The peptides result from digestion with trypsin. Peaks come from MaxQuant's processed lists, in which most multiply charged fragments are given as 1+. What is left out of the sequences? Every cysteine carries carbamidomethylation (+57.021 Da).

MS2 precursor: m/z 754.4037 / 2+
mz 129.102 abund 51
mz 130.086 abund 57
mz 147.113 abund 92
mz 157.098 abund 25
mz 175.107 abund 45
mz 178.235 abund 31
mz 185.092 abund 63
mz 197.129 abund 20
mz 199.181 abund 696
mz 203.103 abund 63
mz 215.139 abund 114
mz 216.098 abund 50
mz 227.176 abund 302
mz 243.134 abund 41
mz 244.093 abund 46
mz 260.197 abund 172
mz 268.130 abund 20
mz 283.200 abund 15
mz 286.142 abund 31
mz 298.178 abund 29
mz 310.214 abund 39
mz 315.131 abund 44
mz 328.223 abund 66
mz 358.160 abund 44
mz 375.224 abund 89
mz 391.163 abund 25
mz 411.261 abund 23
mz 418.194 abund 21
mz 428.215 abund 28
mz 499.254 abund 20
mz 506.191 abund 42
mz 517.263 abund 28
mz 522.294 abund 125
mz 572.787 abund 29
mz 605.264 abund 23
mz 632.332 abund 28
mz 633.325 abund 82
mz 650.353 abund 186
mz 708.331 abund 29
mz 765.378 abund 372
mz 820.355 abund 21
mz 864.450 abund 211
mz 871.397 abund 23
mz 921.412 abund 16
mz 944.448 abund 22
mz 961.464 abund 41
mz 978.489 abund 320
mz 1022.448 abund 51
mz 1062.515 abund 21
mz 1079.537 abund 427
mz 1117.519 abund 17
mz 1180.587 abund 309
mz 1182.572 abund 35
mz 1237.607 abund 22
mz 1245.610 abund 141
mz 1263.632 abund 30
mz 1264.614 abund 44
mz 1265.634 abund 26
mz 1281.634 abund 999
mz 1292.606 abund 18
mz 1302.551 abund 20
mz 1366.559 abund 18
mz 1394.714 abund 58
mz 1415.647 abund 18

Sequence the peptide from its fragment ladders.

The 2+ precursor ion, m/z 754.4037, has neutral mass 1506.793 Da.

The y-ion series, read from the C-terminus, with a start of 19.018 (water plus a proton):
y1 147.113: +128.095 = K
y2 260.197: +113.084 = L/I
y3 375.224: +115.027 = D
y4 522.294: +147.070 = F
y5 650.353: +128.059 = Q
y6 765.378: +115.025 = D
y7 864.450: +99.072 = V
y8 978.489: +114.039 = N
y9 1079.537: +101.048 = T
y10 1180.587: +101.050 = T
y11 1281.634: +101.047 = T
y12 1394.714: +113.080 = L/I
How far from the last y ion to MH+? 113.09 = L/I

b ions: N-terminus first, starting mass one proton (1.007):
b2 227.176: +226.169 = a gap consistent with L/I + L/I
b3 328.223: +101.047 = T

The assignment is IITTTNVDQFDLK, and calculation gives its mass as 1506.793 Da. The ladders do not distinguish L from I.

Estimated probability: 0.99
Peak labels: 147.113 y_1 +K, 260.197 y_2 +L, 375.224 y_3 +D, 522.294 y_4 +F, 650.353 y_5 +Q, 765.378 y_6 +D, 864.450 y_7 +V, 978.489 y_8 +N, 1079.537 y_9 +T, 1180.587 y_10 +T, 1281.634 y_11 +T, 1394.714 y_12 +I, 227.176 b_2 +II, 328.223 b_3 +T, 129.102 y_1-H2O, 130.086 y_1-NH3, 633.325 y_5-NH3, 961.464 y_8-NH3, 1062.515 y_9-NH3, 1263.632 y_11-H2O, 1264.614 y_11-NH3, 310.214 b_3-H2O, 411.261 b_4-H2O, 199.181 a_2, 175.107 int. TT-CO, 185.092 int. TT-H2O, 197.129 int. IT-H2O, 203.103 int. TT, 215.139 int. IT, 216.098 int. TN, 244.093 int. DQ, 391.163 int. DQF, 418.194 int. TTTN, 506.191 int. DQFD